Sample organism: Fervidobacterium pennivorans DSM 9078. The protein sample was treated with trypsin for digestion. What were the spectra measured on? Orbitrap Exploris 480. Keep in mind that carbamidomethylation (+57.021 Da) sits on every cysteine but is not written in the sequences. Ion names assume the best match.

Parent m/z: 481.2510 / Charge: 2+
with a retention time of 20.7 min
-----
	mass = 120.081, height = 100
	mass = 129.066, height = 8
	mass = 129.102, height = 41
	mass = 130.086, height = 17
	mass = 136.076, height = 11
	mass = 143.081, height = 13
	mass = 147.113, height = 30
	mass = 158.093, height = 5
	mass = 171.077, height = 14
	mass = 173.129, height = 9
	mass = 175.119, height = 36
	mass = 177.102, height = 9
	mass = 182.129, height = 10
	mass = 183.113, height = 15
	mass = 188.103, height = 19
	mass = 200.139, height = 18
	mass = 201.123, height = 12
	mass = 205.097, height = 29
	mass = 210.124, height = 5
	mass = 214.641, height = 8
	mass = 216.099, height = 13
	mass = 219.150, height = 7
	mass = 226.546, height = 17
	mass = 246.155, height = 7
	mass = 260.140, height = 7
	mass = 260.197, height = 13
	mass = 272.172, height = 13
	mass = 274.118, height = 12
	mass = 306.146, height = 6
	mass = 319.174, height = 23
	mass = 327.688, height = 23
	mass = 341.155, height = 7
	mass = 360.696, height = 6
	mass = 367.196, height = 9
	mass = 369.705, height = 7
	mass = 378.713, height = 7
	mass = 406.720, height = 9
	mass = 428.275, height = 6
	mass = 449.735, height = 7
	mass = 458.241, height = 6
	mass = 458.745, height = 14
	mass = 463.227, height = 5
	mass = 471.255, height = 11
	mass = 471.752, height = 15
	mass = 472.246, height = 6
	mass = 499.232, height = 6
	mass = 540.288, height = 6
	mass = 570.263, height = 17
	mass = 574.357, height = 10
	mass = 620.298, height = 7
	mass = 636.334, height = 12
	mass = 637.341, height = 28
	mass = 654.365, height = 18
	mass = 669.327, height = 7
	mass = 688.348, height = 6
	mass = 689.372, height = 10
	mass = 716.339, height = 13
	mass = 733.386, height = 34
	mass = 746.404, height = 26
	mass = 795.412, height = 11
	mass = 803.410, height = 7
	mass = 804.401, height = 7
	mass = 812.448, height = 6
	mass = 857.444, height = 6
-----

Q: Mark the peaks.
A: y1 +K 147.113, y2 +L 260.197, y5 +TNV 574.357, y7 +GD 746.404, b2 +NT 216.099, y1-H2O 129.102, y1-NH3 130.086, a2 188.103, parent-H2O²⁺ 472.246

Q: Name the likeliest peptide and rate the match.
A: NTGDTNVLK
Estimated probability: 0.99

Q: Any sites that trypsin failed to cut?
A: Missed sites: 0.

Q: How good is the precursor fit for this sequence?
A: The calculated m/z is 481.2511, so the error is -0.2 ppm.

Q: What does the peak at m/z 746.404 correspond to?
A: The identity of the m/z 746.404 peak is y7: the last 7 residues (GDTNVLK), charge 1+.